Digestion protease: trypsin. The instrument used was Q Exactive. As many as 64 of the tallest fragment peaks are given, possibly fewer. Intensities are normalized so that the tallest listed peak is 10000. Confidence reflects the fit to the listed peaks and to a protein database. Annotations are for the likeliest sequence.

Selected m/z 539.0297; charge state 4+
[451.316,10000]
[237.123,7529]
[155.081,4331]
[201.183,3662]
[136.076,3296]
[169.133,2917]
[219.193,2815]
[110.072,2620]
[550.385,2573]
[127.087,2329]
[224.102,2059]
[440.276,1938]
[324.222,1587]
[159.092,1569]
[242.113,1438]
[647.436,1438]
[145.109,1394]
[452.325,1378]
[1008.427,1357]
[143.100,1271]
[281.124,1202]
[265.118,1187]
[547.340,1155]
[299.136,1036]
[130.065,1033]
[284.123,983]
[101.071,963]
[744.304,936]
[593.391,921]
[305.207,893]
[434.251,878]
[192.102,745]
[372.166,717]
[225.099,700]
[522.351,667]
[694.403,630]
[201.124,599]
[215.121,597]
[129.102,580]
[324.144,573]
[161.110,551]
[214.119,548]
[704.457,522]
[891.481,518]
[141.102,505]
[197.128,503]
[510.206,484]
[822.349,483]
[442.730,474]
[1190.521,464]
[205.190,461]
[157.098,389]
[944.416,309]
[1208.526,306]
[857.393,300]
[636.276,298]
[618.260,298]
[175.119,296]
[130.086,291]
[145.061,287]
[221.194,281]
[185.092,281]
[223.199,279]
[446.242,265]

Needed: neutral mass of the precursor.
That works out to 2152.090 Da: (m/z − 1.00728) × 4.

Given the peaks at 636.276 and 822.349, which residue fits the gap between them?
That is a gap of 186.073, so it matches tryptophan (W) (residue mass 186.079).

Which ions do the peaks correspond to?
451.316 = y1 +K[iTRAQ8plex], 550.385 = y2 +V, 647.436 = y3 +P, 324.222 = y3++, 704.457 = y4 +G, 265.118 = b2 +TY, 636.276 = b5 +FSH, 822.349 = b6 +W, 1008.427 = b8 +AD, 1208.526 = b10 +LS, 618.260 = b5-H2O, 1190.521 = b10-H2O, 237.123 = a2, 127.087 = internal PG-CO, 145.061 = internal GS, 155.081 = internal PG, 157.098 = internal SP-CO, 169.133 = internal PV-CO, 185.092 = internal SP, 197.128 = internal PV, 201.124 = internal LS, 224.102 = internal SPG-H2O, 225.099 = internal SH, 242.113 = internal SPG, 299.136 = internal PGSG, 324.144 = internal HW, 372.166 = internal FSH, 510.206 = internal HWAD, 110.072 = Imm-H, 136.076 = Imm-Y, 159.092 = Imm-W

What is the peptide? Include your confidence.
#1 TYFSHWADLSPGSGPVK[iTRAQ8plex]	99%

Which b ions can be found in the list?
b2, b5, b6, b8 and b10.

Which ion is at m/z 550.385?
At m/z 550.385: y2, corresponding to the last 2 residues (VK), charge 1+.

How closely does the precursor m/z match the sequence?
Against the calculated m/z of 539.0297, the error is 0.0 ppm.

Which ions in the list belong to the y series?
y1, y2, y3 and y4.